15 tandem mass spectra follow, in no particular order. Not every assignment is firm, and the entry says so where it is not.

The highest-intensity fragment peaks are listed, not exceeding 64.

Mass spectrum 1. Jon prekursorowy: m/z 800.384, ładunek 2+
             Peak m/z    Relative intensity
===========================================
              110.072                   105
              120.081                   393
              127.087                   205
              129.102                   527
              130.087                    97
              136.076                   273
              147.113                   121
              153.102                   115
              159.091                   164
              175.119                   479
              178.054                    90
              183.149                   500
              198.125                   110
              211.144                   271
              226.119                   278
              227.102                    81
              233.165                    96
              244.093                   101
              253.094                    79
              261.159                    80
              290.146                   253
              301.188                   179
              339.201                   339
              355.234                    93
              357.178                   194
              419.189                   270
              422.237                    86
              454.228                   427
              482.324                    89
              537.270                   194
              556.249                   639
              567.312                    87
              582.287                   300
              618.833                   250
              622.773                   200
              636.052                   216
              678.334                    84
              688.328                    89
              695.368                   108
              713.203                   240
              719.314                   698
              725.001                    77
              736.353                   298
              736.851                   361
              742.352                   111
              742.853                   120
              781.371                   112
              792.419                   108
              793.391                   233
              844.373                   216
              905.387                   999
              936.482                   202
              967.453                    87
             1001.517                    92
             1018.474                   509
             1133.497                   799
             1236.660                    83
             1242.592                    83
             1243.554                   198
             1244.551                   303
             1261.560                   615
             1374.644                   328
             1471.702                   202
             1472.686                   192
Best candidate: [Carbamidomethyl]-APIQDIWYHEDR
Assignment confidence: 85%
Close rivals: another sequence or form [15%]
Ion assignments:
| m/z | ion |
|---|---|
| 110.072 | H immonium |
| 136.076 | Y immonium |
| 159.091 | W immonium |
| 175.119 | y1 |
| 183.149 | int PI-CO |
| 198.125 | a2 |
| 211.144 | int PI |
| 226.119 | b2 |
| 244.093 | int QD |
| 290.146 | y2 |
| 339.201 | b3 |
| 357.178 | int IQD |
| 419.189 | y3 |
| 454.228 | int PIQD |
| 556.249 | y4 |
| 567.312 | int PIQDI |
| 582.287 | b5 |
| 622.773 | y9-NH3^2 |
| 695.368 | b6 |
| 719.314 | y5 |
| 736.353 | y11^2 |
| 736.851 | y11^2 M+1 |
| 905.387 | y6 |
| 1018.474 | y7 |
| 1133.497 | y8 |
| 1243.554 | y9-H2O |
| 1244.551 | y9-H2O M+1 |
| 1261.560 | y9 |
| 1374.644 | y10 |
| 1471.702 | y11 |

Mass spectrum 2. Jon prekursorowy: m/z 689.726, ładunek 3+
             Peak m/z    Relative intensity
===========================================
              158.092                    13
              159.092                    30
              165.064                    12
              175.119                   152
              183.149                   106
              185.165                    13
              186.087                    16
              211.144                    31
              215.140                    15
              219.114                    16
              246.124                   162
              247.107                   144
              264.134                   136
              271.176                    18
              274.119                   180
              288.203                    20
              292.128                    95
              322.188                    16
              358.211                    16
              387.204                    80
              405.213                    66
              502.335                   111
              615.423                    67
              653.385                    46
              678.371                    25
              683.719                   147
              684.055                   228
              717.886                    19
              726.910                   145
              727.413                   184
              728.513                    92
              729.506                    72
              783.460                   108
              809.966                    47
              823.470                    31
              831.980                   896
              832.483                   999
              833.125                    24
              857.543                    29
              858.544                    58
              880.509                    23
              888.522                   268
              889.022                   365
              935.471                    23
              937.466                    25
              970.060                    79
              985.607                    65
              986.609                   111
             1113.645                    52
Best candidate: no reliable match

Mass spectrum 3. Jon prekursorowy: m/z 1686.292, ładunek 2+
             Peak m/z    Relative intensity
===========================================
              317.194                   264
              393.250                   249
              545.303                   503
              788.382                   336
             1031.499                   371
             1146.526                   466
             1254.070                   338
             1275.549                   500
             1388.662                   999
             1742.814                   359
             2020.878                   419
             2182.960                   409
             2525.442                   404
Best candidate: VIPISLFDDTSYTSNDDVLEDEEDIVEAAR selected as M+1
Assignment confidence: 50%
Close rivals: VIPISLFDDTSYTSN[Deamidated]DDVLEDEEDIVEAAR [10%]; another sequence or form [40%]
A deamidated peptide is hard to tell from a heavier isotope of the unmodified one.
Ion assignments for the first candidate:
| m/z | ion |
|---|---|
| 317.194 | y3 |
| 545.303 | y5 |
| 1031.499 | y9 |
| 1146.526 | y10 |
| 1388.662 | y12 |
| 2182.960 | y19 |

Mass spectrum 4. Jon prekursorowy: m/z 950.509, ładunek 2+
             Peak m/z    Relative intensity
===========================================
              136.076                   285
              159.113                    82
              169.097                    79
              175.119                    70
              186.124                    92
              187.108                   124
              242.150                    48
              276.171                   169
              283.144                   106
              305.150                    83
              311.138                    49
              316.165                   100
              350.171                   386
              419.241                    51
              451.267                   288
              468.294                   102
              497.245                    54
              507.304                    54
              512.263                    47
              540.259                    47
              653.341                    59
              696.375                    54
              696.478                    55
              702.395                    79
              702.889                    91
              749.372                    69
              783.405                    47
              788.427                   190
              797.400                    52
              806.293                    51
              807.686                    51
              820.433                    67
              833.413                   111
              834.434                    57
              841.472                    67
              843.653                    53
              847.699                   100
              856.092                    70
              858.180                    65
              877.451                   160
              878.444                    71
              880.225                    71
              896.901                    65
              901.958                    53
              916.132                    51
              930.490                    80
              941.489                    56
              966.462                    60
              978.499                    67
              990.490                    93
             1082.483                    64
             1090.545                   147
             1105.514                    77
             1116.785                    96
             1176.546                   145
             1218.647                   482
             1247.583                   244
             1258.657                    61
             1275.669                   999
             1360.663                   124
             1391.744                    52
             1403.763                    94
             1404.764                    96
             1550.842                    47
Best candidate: SVYFKPSLTPSGEFRK[Carbamidomethyl]
Assignment confidence: 35%
Close rivals: another sequence or form [65%]
Ion assignments:
| m/z | ion |
|---|---|
| 136.076 | Y immonium |
| 159.113 | a2 |
| 169.097 | b2-H2O |
| 186.124 | y1-H2O |
| 187.108 | b2 |
| 350.171 | b3 |
| 497.245 | b4 |
| 507.304 | y3 |
| 877.451 | y7 |
| 941.489 | parent-H2O^2 |
| 978.499 | y8 |
| 1275.669 | y11 |
| 1403.763 | y12 |
| 1404.764 | y12 M+1 |
| 1550.842 | y13 |

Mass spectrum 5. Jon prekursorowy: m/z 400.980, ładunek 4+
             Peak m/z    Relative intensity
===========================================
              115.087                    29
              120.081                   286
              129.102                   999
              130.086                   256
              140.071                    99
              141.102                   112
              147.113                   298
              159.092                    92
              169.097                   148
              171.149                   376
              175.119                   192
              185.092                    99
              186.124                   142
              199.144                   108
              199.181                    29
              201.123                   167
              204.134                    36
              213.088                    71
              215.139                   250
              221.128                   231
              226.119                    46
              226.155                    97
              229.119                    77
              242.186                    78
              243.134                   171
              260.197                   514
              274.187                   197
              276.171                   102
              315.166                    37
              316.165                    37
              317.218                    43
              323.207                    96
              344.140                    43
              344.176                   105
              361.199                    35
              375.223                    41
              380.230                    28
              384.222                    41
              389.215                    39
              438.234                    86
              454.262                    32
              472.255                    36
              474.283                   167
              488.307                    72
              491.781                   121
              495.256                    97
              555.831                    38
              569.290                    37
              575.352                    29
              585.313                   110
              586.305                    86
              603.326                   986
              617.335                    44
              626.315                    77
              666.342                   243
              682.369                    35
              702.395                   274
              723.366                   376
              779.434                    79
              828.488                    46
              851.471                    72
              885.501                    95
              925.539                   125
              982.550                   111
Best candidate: LETFKPPK[Carbamidomethyl]DIDLK
Assignment confidence: 70%
Close rivals: another sequence or form [30%]
Ion assignments:
| m/z | ion |
|---|---|
| 120.081 | F immonium |
| 129.102 | y1-H2O |
| 130.086 | y1-NH3 |
| 147.113 | y1 |
| 215.139 | a2 |
| 242.186 | y2-H2O |
| 243.134 | b2 |
| 260.197 | y2 |
| 323.207 | int KPP |
| 344.176 | b3 |
| 375.223 | y3 |
| 380.230 | int PPK[Carbamidomethyl] |
| 488.307 | y4 |
| 491.781 | y8^2 |
| 495.256 | int PPK[Carbamidomethyl]D |
| 555.831 | y9^2 |
| 585.313 | y5-H2O |
| 586.305 | y5-NH3 |
| 603.326 | y5 |
| 626.315 | int PK[Carbamidomethyl]DID |
| 723.366 | int PPK[Carbamidomethyl]DID |
| 885.501 | y7 |
| 982.550 | y8 |

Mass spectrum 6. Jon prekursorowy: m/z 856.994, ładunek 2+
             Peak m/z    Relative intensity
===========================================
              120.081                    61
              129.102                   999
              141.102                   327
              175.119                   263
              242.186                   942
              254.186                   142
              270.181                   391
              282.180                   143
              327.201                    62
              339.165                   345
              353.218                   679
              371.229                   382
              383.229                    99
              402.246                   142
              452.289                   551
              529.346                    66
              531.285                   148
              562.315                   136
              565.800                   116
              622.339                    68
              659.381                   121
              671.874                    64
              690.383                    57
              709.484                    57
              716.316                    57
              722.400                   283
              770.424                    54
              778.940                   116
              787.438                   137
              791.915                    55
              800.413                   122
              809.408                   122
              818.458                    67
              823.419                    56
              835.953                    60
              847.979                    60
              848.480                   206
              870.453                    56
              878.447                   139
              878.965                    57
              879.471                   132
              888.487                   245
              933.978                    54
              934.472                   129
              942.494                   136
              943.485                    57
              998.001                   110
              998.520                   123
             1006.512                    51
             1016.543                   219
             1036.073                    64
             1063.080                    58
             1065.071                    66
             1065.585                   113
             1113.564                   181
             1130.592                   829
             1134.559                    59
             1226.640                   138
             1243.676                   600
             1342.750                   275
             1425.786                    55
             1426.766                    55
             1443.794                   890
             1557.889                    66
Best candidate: [Carbamidomethyl]-VLTVINQTQKENLR
Assignment confidence: 80%
Close rivals: another sequence or form [20%]
Ion assignments:
| m/z | ion |
|---|---|
| 129.102 | a1 |
| 175.119 | y1 |
| 242.186 | a2 |
| 270.181 | b2 |
| 327.201 | int VIN |
| 353.218 | b3-H2O |
| 371.229 | b3 |
| 402.246 | y3 |
| 452.289 | b4-H2O |
| 531.285 | y4 |
| 565.800 | y9^2 |
| 622.339 | y10^2 |
| 659.381 | y5 |
| 671.874 | y11^2 |
| 722.400 | y12^2 |
| 770.424 | y6-NH3 |
| 778.940 | y13^2 |
| 787.438 | y6 |
| 847.979 | parent-H2O^2 |
| 848.480 | parent-NH3^2 |
| 888.487 | y7 |
| 998.520 | y8-H2O |
| 1016.543 | y8 |
| 1113.564 | y9-NH3 |
| 1130.592 | y9 |
| 1226.640 | y10-NH3 |
| 1243.676 | y10 |
| 1342.750 | y11 |
| 1425.786 | b12 |
| 1426.766 | y12-NH3 |
| 1443.794 | y12 |

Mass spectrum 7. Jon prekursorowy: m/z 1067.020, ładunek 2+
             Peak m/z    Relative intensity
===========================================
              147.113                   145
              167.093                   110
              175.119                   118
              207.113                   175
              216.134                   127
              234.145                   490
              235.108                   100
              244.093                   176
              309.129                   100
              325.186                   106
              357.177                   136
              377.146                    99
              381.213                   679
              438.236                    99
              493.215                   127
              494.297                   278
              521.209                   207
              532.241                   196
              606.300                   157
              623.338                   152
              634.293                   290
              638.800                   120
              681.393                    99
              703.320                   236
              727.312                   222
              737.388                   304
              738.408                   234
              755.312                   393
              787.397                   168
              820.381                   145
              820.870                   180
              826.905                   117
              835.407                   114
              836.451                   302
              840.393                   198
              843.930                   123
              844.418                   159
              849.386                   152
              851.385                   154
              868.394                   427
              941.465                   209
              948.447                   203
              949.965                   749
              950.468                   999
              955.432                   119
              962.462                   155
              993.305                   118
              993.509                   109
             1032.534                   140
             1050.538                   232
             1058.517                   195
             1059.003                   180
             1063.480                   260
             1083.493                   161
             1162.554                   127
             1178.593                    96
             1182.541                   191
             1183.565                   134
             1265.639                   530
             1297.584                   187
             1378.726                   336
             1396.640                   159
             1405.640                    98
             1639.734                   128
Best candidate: AYPDNH[Carbamidomethyl]LSQVDVNELFSK
Assignment confidence: 70%
Close rivals: another sequence or form [30%]
Ion assignments:
| m/z | ion |
|---|---|
| 147.113 | y1 |
| 207.113 | a2 |
| 216.134 | y2-H2O |
| 234.145 | y2 |
| 235.108 | b2 |
| 244.093 | int NE |
| 309.129 | int NH[Carbamidomethyl] |
| 357.177 | int NEL |
| 381.213 | y3 |
| 494.297 | y4 |
| 521.209 | int PDNH[Carbamidomethyl] |
| 623.338 | y5 |
| 634.293 | int PDNH[Carbamidomethyl]L |
| 727.312 | a6 |
| 737.388 | y6 |
| 755.312 | b6 |
| 820.381 | b14^2 |
| 835.407 | y14-NH3^2 |
| 836.451 | y7 |
| 843.930 | y14^2 |
| 868.394 | b7 |
| 941.465 | y16-NH3^2 |
| 949.965 | y16^2 |
| 950.468 | y16^2 M+1 |
| 955.432 | b8 |
| 1032.534 | y9-H2O |
| 1050.538 | y9 |
| 1058.517 | parent-NH3^2 |
| 1083.493 | b9 |
| 1178.593 | y10 |
| 1182.541 | b10 |
| 1265.639 | y11 |
| 1297.584 | b11 |
| 1378.726 | y12 |
| 1396.640 | b12 |
| 1639.734 | b14 |

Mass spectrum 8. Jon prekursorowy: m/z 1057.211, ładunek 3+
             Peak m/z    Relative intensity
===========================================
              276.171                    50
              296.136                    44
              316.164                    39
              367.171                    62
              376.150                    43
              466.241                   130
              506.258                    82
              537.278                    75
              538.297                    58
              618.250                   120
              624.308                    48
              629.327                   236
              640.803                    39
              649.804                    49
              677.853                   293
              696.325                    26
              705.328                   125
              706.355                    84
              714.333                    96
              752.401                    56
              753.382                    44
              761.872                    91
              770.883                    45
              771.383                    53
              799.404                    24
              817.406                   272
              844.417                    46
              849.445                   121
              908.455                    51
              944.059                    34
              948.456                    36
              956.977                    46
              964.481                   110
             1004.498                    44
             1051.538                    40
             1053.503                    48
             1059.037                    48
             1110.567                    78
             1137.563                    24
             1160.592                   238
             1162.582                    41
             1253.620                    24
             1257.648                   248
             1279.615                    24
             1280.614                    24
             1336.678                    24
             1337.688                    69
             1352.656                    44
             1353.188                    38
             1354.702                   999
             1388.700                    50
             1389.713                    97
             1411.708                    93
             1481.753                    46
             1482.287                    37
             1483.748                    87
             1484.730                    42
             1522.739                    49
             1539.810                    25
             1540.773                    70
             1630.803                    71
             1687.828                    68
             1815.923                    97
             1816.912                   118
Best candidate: HASAVASKED[Carbamidomethyl]SWTLFKPPPVFPVDNSSAK
Assignment confidence: 30%
Close rivals: HASAVASKE[Carbamidomethyl]DSWTLFKPPPVFPVDNSSAK [25%]; HASAVASK[Carbamidomethyl]EDSWTLFKPPPVFPVDNSSAK [20%]; another sequence or form [25%]
The peaks do not settle the modification site.
Ion assignments for the first candidate:
| m/z | ion |
|---|---|
| 276.171 | int FK |
| 296.136 | b3 |
| 367.171 | b4 |
| 466.241 | b5 |
| 506.258 | y5 |
| 537.278 | b6 |
| 624.308 | b7 |
| 629.327 | y12^2 |
| 677.853 | y13^2 |
| 705.328 | b13-H2O^2 |
| 714.333 | b13^2 |
| 752.401 | b8 |
| 761.872 | b14-H2O^2 |
| 770.883 | b14^2 |
| 771.383 | b14^2 M+1 |
| 799.404 | y8-H2O |
| 817.406 | y8 |
| 844.417 | b15^2 |
| 908.455 | b16^2 |
| 948.456 | b17-NH3^2 |
| 956.977 | b17^2 |
| 964.481 | y9 |
| 1051.538 | parent-NH3^3 |
| 1053.503 | b10 |
| 1059.037 | y19^2 |
| 1160.592 | y11 |
| 1257.648 | y12 |
| 1336.678 | y13-H2O |
| 1337.688 | y13-NH3 |
| 1354.702 | y13 |
| 1389.713 | b25^2 |
| 1522.739 | b14-H2O |
| 1687.828 | b15 |
| 1815.923 | b16 |
| 1816.912 | b16 M+1 |

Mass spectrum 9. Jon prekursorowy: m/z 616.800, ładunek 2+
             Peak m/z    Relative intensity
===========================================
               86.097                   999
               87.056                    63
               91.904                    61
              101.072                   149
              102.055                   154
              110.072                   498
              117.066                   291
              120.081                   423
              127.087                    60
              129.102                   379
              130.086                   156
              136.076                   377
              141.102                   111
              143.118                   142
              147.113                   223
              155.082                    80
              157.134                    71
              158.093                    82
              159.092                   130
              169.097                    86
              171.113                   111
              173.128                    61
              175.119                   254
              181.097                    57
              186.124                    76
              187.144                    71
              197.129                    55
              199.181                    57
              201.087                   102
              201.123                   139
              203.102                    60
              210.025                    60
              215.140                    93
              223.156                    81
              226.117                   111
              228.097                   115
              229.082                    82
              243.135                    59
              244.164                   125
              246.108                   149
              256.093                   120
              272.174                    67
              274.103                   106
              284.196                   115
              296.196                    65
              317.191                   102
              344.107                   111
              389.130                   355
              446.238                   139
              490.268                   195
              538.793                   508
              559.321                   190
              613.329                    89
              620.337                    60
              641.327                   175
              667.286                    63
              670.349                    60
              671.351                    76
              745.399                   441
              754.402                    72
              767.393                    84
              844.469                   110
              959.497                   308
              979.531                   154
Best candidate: [Carbamidomethyl]-SEDVWLEAAR
Assignment confidence: 70%
Close rivals: another sequence or form [30%]
Ion assignments:
| m/z | ion |
|---|---|
| 86.097 | L/I immonium |
| 102.055 | E immonium |
| 117.066 | a1 |
| 158.093 | y1-NH3 |
| 159.092 | W immonium |
| 175.119 | y1 |
| 246.108 | a2 |
| 256.093 | b2-H2O |
| 274.103 | b2 |
| 317.191 | y3 |
| 389.130 | b3 |
| 446.238 | y4 |
| 559.321 | y5 |
| 745.399 | y6 |
| 844.469 | y7 |
| 959.497 | y8 |

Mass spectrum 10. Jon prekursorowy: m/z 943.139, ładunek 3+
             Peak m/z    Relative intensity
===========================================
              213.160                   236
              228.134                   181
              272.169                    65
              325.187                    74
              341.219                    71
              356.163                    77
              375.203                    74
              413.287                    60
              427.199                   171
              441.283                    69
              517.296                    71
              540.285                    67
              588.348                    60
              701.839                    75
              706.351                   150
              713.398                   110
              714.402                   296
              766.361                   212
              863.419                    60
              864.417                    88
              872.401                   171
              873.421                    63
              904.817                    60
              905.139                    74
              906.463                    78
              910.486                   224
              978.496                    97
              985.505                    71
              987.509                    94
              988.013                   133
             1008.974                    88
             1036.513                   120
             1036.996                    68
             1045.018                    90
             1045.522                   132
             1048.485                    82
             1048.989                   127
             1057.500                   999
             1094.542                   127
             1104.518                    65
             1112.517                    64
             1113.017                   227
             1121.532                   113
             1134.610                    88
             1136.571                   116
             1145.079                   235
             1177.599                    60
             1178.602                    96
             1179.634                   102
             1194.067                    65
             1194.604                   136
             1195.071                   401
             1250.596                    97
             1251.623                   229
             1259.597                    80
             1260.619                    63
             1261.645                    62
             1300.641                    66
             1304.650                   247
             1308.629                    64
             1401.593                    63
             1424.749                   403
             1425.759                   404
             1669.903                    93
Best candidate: KVNVTVDYIRPAS[Phospho]PATETVPAFSER
Assignment confidence: 85%
Close rivals: another sequence or form [15%]
Ion assignments:
| m/z | ion |
|---|---|
| 325.187 | b3-NH3 |
| 413.287 | a4 |
| 441.283 | b4 |
| 706.351 | y6 |
| 713.398 | b13-H3PO4^2 |
| 906.463 | y8 |
| 910.486 | parent-H3PO4^3 |
| 987.509 | y18-H3PO4^2 |
| 988.013 | y18-H3PO4^2 M+1 |
| 1036.513 | y18^2 |
| 1045.018 | y19-H3PO4^2 |
| 1045.522 | y19-H3PO4^2 M+1 |
| 1094.542 | y20-H3PO4^2 |
| 1136.571 | y10 |
| 1145.079 | y21-H3PO4^2 |
| 1194.067 | y21^2 |
| 1194.604 | y22-H3PO4^2 |
| 1251.623 | y23-H3PO4^2 |
| 1300.641 | y23^2 |
| 1304.650 | y12 |
| 1425.759 | b13-H3PO4 |

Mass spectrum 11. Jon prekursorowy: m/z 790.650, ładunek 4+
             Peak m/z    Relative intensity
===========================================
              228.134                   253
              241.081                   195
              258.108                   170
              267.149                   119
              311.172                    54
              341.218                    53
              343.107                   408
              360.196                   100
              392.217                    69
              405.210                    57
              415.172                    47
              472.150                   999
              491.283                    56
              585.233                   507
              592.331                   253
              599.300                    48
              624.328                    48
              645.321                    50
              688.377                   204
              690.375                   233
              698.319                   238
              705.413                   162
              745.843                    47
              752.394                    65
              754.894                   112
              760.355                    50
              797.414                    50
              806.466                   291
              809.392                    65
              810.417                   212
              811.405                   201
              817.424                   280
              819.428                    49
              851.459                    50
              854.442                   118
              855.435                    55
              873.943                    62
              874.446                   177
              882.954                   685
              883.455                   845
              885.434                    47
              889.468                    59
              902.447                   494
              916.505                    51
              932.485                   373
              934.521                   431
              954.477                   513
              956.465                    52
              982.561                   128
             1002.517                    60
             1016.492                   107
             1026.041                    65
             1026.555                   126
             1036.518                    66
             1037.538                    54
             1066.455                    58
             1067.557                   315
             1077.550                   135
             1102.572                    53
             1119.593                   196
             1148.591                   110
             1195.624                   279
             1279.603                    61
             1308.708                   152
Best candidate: C[Carbamidomethyl]AQ[Ammonia-loss]ELLLANNWVGAQEALQLHESLQGQR
Assignment confidence: 75%
Close rivals: another sequence or form [25%]
Ion assignments:
| m/z | ion |
|---|---|
| 228.134 | int VGA |
| 241.081 | int Q[Ammonia-loss]E |
| 258.108 | int QE |
| 343.107 | b3 |
| 360.196 | y3 |
| 415.172 | int NNW |
| 472.150 | b4 |
| 585.233 | b5 |
| 688.377 | y6 |
| 690.375 | y12^2 |
| 698.319 | b6 |
| 754.894 | y13^2 |
| 810.417 | y14-NH3^2 |
| 811.405 | b7 |
| 817.424 | y7 |
| 854.442 | y15^2 |
| 873.943 | y16-H2O^2 |
| 874.446 | y16-NH3^2 |
| 882.954 | y16^2 |
| 883.455 | y16^2 M+1 |
| 932.485 | y17^2 |
| 954.477 | y8 |
| 1067.557 | y9 |
| 1195.624 | y10 |
| 1308.708 | y11 |

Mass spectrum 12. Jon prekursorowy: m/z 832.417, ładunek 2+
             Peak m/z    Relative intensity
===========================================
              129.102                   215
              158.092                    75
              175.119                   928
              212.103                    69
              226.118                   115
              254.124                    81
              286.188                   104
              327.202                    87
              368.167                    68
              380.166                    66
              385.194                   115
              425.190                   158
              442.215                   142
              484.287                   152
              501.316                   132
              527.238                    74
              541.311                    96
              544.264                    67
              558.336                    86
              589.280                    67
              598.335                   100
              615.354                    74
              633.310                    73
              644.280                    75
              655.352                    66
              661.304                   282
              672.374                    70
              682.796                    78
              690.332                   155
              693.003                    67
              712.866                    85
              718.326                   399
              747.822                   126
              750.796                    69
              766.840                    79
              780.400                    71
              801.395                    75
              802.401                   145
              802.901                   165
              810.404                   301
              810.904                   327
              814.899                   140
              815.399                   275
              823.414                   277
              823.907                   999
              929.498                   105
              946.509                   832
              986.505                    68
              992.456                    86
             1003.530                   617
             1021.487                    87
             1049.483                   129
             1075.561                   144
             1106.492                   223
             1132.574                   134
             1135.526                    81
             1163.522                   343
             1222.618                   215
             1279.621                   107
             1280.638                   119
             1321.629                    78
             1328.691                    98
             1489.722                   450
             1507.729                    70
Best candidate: [Carbamidomethyl]-GGNRFEPYANPTKR
Assignment confidence: 35%
Close rivals: another sequence or form [65%]
Ion assignments:
| m/z | ion |
|---|---|
| 158.092 | y1-NH3 |
| 175.119 | y1 |
| 212.103 | int NP |
| 286.188 | y2-NH3 |
| 327.202 | int PTK |
| 425.190 | b4-NH3 |
| 442.215 | b4 |
| 484.287 | y4-NH3 |
| 501.316 | y4 |
| 589.280 | b5 |
| 598.335 | y5-NH3 |
| 615.354 | y5 |
| 690.332 | a6 |
| 718.326 | b6 |
| 823.414 | parent-H2O^2 |
| 823.907 | parent-NH3^2 |
| 929.498 | y8-NH3 |
| 946.509 | y8 |
| 1021.487 | a9 |
| 1049.483 | b9 |
| 1075.561 | y9 |
| 1135.526 | a10 |
| 1163.522 | b10 |
| 1222.618 | y10 |
| 1489.722 | b13 |

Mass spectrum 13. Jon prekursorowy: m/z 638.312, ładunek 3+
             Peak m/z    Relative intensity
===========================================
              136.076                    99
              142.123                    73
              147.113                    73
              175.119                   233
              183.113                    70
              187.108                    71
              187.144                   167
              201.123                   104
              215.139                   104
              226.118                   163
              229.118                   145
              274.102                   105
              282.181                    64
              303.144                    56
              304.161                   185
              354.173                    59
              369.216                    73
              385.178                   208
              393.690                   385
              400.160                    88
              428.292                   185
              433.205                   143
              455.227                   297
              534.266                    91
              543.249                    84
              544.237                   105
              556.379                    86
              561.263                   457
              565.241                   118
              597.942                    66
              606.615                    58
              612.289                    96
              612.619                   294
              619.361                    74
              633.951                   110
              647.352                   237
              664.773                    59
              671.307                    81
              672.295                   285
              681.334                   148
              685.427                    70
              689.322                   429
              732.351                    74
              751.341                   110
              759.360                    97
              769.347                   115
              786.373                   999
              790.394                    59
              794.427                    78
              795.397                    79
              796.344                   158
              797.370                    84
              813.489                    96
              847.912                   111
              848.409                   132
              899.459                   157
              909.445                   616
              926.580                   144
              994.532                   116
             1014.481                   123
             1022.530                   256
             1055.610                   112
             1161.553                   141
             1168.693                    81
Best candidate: IDVMVH[Carbamidomethyl]FDLPQQEER
Assignment confidence: 35%
Close rivals: IDVM[Carbamidomethyl]VHFDLPQQEER [25%]; [Carbamidomethyl]-IDVMVHFDLPQQEER [15%]; another sequence or form [25%]
The peaks do not settle the modification site.
Ion assignments for the first candidate:
| m/z | ion |
|---|---|
| 175.119 | y1 |
| 201.123 | a2 |
| 226.118 | int PQ |
| 229.118 | b2 |
| 304.161 | y2 |
| 385.178 | y6-NH3^2 |
| 393.690 | y6^2 |
| 433.205 | y3 |
| 543.249 | y4-H2O |
| 544.237 | y4-NH3 |
| 561.263 | y4 |
| 671.307 | y5-H2O |
| 672.295 | y5-NH3 |
| 689.322 | y5 |
| 732.351 | b12-NH3^2 |
| 769.347 | y6-NH3 |
| 786.373 | y6 |
| 1161.553 | y9 |

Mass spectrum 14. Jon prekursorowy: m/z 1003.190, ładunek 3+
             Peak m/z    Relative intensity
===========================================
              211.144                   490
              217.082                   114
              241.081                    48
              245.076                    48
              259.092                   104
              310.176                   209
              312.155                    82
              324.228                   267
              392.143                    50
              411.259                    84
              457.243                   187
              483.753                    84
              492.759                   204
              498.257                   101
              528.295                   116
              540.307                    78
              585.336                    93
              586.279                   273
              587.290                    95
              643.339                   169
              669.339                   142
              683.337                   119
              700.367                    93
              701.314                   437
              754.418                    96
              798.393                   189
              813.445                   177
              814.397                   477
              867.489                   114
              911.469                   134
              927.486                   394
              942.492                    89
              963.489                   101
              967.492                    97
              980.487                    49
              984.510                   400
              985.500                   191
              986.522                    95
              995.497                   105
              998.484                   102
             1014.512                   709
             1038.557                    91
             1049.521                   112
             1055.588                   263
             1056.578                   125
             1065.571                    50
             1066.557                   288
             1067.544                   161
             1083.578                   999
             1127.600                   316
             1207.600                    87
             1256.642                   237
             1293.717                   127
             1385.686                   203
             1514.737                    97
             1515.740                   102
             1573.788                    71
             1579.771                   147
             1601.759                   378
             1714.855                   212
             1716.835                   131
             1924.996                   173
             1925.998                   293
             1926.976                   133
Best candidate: TDLK[Carbamidomethyl]QGLNGVPILSEEELSLLDEFYK
Assignment confidence: 70%
Close rivals: another sequence or form [30%]
Ion assignments:
| m/z | ion |
|---|---|
| 211.144 | int PI |
| 217.082 | b2 |
| 241.081 | int EE-H2O |
| 245.076 | int DE |
| 259.092 | int EE |
| 310.176 | y2 |
| 312.155 | b3-H2O |
| 324.228 | int PIL |
| 392.143 | int DEF |
| 411.259 | int PILS |
| 457.243 | y3 |
| 483.753 | b9-H2O^2 |
| 492.759 | b9^2 |
| 498.257 | b4-NH3 |
| 643.339 | b5 |
| 683.337 | b6-NH3 |
| 700.367 | b6 |
| 701.314 | y5 |
| 813.445 | b7 |
| 814.397 | y6 |
| 927.486 | b8 |
| 967.492 | b9-NH3 |
| 984.510 | b9 |
| 1014.512 | y8 |
| 1055.588 | a10 |
| 1065.571 | b10-H2O |
| 1066.557 | b10-NH3 |
| 1083.578 | b10 |
| 1127.600 | y9 |
| 1256.642 | y10 |
| 1293.717 | b12 |
| 1385.686 | y11 |
| 1514.737 | y12 |
| 1515.740 | y12 M+1 |
| 1601.759 | y13 |
| 1714.855 | y14 |

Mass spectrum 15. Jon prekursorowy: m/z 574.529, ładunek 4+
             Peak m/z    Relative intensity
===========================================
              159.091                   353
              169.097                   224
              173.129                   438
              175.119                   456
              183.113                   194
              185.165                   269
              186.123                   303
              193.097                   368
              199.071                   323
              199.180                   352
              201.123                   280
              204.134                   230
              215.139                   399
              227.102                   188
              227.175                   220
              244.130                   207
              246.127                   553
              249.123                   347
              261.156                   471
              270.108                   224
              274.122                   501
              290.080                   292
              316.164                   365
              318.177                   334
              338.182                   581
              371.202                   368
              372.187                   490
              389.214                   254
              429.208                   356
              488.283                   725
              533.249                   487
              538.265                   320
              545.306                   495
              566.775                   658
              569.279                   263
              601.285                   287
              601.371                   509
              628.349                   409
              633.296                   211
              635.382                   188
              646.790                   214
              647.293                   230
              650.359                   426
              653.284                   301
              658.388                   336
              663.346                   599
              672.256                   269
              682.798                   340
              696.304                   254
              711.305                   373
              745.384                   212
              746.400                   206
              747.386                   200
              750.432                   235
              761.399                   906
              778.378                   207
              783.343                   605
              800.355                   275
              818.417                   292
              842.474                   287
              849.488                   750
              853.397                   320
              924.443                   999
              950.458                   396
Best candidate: [Carbamidomethyl]-FKKPEGSWDC[Carbamidomethyl]ELC[Carbamidomethyl]LVQNK
Assignment confidence: 20%
Close rivals: FK[Carbamidomethyl]KPEGSWDC[Carbamidomethyl]ELC[Carbamidomethyl]LVQNK [5%]; FKK[Carbamidomethyl]PEGSWDC[Carbamidomethyl]ELC[Carbamidomethyl]LVQNK [5%]; another sequence or form [70%]
The peaks do not settle the modification site.
Ion assignments for the first candidate:
| m/z | ion |
|---|---|
| 159.091 | W immonium |
| 244.130 | y2-NH3 |
| 261.156 | y2 |
| 316.164 | b2-NH3 |
| 371.202 | y3-H2O |
| 372.187 | y3-NH3 |
| 389.214 | y3 |
| 488.283 | y4 |
| 566.775 | b9^2 |
| 601.371 | y5 |
| 646.790 | b10^2 |
| 647.293 | b10^2 M+1 |
| 761.399 | y6 |

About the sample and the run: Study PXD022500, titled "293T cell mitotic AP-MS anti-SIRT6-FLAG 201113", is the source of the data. Sample origin: Homo sapiens. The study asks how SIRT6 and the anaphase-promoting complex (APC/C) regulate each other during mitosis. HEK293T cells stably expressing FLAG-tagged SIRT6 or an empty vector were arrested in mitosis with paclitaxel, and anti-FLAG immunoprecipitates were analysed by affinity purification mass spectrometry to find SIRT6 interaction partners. Recorded for this sample: strain: HEK293T; material: cells; treatment: paclitaxel (mitotic arrest); time: mitosis; medium: DMEM with 10% fetal bovine serum; extract: anti-FLAG immunoprecipitation, in-gel digest. The digesting enzyme was trypsin. Spectra were acquired by HCD fragmentation; the instrument was Q Exactive HF.